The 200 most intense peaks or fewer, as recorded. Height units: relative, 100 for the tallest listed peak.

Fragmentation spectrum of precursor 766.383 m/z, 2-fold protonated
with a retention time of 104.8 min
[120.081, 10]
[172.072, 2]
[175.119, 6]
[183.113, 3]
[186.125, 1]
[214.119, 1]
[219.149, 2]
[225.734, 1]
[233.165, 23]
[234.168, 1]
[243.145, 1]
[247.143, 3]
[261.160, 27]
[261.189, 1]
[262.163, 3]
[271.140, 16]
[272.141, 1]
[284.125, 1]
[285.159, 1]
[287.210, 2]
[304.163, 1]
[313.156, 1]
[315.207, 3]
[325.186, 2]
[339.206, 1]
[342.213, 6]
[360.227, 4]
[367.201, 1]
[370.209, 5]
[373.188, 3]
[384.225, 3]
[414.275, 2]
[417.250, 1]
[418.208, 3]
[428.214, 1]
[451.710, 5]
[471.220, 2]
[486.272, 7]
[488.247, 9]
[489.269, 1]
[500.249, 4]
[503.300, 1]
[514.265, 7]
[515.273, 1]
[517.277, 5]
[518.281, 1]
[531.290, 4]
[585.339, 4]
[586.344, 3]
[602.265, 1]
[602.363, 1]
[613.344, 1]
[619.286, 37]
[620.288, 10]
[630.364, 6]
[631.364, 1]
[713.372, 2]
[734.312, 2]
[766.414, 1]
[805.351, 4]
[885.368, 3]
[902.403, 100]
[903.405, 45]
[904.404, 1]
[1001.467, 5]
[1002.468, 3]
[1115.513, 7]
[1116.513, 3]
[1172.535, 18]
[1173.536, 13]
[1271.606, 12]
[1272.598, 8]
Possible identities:
  IFVGNVPADMPSER, 99%
Modifications: none
Share of listed intensity explained: 88%
Bonds covered: 11 of 13
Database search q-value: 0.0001
Fragment ions: 120.081 immonium F, 172.072 internal GN, 175.119 y1, 186.125 internal NV-CO, 214.119 internal NV, 219.149 internal FV-CO, 233.165 a2, 234.168 a2 M+1, 243.145 b2-H2O, 247.143 internal FV, 261.160 b2, 262.163 b2 M+1, 271.140 internal VGN, 272.141 internal VGN M+1, 284.125 internal PAD, 304.163 y2, 342.213 b3-H2O, 360.227 b3, 370.209 internal VGNV, 373.188 y3-H2O, 417.250 b4, 418.208 internal FVGN, 451.710 y8(2+), 471.220 y4-NH3, 488.247 y4, 503.300 a5, 514.265 b5-NH3, 515.273 b5-NH3 M+1, 531.290 b5, 602.265 y5-NH3, 602.363 a6, 613.344 b6-NH3, 619.286 y5, 620.288 y5 M+1, 630.364 b6, 631.364 b6 M+1, 734.312 y6, 805.351 y7, 885.368 y8-NH3, 902.403 y8, 903.405 y8 M+1, 904.404 y8 M+2, 1001.467 y9, 1002.468 y9 M+1, 1115.513 y10, 1116.513 y10 M+1, 1172.535 y11, 1173.536 y11 M+1, 1271.606 y12

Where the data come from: Enzymatic digestion was performed using trypsin. MS instrument: Q Exactive.